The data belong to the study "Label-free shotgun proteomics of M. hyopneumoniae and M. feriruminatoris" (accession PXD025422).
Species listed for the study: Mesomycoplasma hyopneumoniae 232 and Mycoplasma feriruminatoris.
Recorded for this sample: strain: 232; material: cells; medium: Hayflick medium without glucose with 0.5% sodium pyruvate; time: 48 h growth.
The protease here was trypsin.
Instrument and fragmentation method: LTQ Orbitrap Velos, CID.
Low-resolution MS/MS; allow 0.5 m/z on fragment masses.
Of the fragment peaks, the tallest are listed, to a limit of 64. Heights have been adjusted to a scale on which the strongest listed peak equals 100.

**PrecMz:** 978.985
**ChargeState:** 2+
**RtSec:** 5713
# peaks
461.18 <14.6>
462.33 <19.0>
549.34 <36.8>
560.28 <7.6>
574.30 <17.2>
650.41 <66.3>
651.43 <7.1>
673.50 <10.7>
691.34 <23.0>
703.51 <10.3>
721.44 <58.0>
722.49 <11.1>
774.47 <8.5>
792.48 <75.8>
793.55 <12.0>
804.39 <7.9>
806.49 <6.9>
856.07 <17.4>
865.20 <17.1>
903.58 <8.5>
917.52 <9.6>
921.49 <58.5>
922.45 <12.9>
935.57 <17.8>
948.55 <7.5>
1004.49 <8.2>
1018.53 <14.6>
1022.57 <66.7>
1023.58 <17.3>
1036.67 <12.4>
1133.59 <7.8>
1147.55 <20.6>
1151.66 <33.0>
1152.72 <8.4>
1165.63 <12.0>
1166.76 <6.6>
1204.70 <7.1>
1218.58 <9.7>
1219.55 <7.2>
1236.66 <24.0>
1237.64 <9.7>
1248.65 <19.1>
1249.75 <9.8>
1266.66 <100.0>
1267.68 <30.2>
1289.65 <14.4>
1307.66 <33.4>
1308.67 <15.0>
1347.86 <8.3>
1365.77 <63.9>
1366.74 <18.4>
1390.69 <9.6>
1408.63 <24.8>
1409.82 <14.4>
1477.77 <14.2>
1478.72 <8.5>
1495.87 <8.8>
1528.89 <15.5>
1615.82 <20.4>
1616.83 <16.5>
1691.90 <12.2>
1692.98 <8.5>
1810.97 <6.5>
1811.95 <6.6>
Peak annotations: 462.33 y4 | 549.34 y5 | 574.30 b5-H2O | 650.41 y6 | 651.43 y6 isotope | 673.50 b6-H2O | 691.34 b6 | 703.51 y7-H2O | 721.44 y7 | 722.49 y7 isotope | 774.47 y8-H2O | 792.48 y8 | 793.55 y8 isotope | 806.49 b7 | 856.07 y16-H2O 2+ | 865.20 y16 2+ | 903.58 y9-H2O | 917.52 b8-H2O | 921.49 y9 | 922.45 y9 isotope | 935.57 b8 | 1004.49 y10-H2O | 1018.53 b9-H2O | 1022.57 y10 | 1023.58 y10 isotope | 1133.59 y11-H2O | 1147.55 b10-H2O | 1151.66 y11 | 1152.72 y11 isotope | 1165.63 b10 | 1166.76 b10 isotope | 1218.58 b11-H2O | 1236.66 b11 | 1237.64 b11 isotope | 1248.65 y12-H2O | 1249.75 y12-H2O isotope | 1266.66 y12 | 1267.68 y12 isotope | 1289.65 b12-H2O | 1307.66 b12 | 1308.67 b12 isotope | 1365.77 y13 | 1366.74 y13 isotope | 1390.69 b13-H2O | 1408.63 b13 | 1409.82 b13 isotope | 1477.77 b14-H2O | 1478.72 b14-H2O isotope | 1495.87 b14 | 1528.89 y14 | 1615.82 y15 | 1616.83 y15 isotope | 1691.90 b16-H2O | 1692.98 b16-H2O isotope | 1810.97 b17 | 1811.95 b17 isotope
Plausible peptides:
1. DIISYVDETEAATSTITK (prob. 99%)
Elemental formula: C84H137N19O34
Theoretical neutral mass: 1955.9575 Da
Backbone bonds with an ion: 14 of 17
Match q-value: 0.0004
Organism: Mesomycoplasma hyopneumoniae
Precursor neutral mass: 1955.955 Da